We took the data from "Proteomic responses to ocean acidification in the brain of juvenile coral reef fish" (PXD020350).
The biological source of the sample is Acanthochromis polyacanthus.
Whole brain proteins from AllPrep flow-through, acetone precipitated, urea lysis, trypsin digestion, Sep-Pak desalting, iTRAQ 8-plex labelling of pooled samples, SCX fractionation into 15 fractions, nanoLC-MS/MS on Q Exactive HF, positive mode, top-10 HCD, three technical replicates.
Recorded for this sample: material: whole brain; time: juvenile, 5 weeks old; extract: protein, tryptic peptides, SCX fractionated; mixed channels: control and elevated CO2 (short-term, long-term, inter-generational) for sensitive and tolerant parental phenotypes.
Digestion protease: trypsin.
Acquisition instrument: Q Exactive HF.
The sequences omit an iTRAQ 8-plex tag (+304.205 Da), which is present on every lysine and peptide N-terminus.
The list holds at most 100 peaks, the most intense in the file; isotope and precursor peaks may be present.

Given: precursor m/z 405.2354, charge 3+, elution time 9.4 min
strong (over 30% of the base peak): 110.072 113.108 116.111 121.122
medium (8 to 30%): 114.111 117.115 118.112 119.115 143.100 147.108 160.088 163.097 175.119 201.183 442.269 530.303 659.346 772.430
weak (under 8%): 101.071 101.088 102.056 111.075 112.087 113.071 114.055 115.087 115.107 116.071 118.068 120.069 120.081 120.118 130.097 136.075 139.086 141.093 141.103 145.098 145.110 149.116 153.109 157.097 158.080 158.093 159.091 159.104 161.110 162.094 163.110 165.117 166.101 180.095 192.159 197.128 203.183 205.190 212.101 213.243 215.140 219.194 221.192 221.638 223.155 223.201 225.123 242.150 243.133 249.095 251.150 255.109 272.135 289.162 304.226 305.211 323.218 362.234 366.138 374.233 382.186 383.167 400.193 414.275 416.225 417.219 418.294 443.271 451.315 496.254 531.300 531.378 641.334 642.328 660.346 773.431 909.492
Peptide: HLELQNR
Assignment confidence: 99%
Elemental formula: C45[13C]7H88N17[15N]O15
Precursor mass error: -3.1 ppm
Bonds covered: 6 of 6
From protein: Neuronal intermediate filament family member 2 (A0A3Q1G6P4)
Organism: Acanthochromis polyacanthus
Precursor neutral mass: 1212.684 Da
Residues the ladder does not order: none
Fragment annotation:
mz,ion
101.07,immonium Q
102.06,immonium E
110.07,immonium H
111.08,immonium H 13C
112.09,immonium R-17
113.11,reporter
114.11,reporter
115.11,reporter
116.11,reporter
117.12,reporter
118.11,reporter
119.12,reporter
120.12,reporter
121.12,reporter
158.09,y1-17
175.12,y1
215.14,int LE-28
221.64,b1^2
225.12,int LE-18
242.15,int LQ
243.13,int LE
272.14,y2-17
289.16,y2
305.21,intact tag
400.19,y3-17
414.28,a1
417.22,y3
442.27,b1
443.27,b1 13C
530.30,y4
641.33,y5-18
659.35,y5
660.35,y5 13C
772.43,y6
773.43,y6 13C